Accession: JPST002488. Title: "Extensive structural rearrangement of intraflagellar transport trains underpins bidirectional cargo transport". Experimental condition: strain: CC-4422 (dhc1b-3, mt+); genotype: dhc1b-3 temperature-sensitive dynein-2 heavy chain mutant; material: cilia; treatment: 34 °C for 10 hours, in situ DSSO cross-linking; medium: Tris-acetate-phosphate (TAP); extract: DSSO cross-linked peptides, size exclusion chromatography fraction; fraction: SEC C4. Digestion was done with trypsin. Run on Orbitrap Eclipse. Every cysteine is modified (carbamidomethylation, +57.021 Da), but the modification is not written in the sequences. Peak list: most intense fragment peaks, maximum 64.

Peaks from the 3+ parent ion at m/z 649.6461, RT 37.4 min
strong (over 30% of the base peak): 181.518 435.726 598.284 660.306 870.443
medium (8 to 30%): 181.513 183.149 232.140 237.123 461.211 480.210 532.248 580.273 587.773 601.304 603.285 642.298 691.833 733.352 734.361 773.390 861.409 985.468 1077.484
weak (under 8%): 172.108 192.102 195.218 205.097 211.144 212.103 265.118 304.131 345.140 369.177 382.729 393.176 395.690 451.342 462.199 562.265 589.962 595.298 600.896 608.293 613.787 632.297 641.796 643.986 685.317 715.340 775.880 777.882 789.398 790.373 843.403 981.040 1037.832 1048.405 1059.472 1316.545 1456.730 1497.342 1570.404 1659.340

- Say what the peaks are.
  int PL-CO	183.149
int PL	211.144
y2	232.140
a2	237.123
b2	265.118
b3-H2O	304.131
int GATD	345.140
b4	393.176
y9^2	435.726
y4	461.211
b5-H2O	462.199
b5	480.210
y5	532.248
y6	603.285
y7-H2O	642.298
y7	660.306
b8-H2O	715.340
b8	733.352
y16^2	734.361
y8	773.390
y17^2	777.882
b9	790.373
b10-H2O	843.403
b10	861.409
y9	870.443
y10	985.468
b12-H2O	1059.472
b12	1077.484

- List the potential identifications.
  1. YTGASPGVGATDPLGAANDGR (0.99)